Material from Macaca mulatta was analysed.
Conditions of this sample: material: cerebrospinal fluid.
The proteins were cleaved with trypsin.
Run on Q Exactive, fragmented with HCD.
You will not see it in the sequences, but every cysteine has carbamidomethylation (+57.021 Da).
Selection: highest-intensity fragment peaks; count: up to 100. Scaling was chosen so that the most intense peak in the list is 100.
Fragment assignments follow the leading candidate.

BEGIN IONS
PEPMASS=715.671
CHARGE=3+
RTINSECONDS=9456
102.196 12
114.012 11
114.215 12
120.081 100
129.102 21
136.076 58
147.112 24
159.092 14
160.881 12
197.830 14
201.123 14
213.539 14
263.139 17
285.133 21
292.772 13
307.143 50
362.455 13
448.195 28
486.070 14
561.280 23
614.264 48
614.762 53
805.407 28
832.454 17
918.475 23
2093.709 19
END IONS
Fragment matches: 147.11 -> y1 +K; 307.14 -> y2 +C; 614.26 -> y10^2; 285.13 -> b2 +FH; 448.20 -> b3 +Y; 561.28 -> b4 +L; 805.41 -> b6 +PF; 918.48 -> b7 +L; 129.10 -> y1-H2O; 120.08 -> imm(F); 136.08 -> imm(Y); 614.76 -> y10^2 M+1
Call: FHYLPFLPSTEDIYDCK, probability 90%
Mods: only the fixed ones
Elemental formula: C101H141N21O29S
Theoretical neutral mass: 2143.9925 Da
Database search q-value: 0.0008
Precursor neutral mass: 2143.991 Da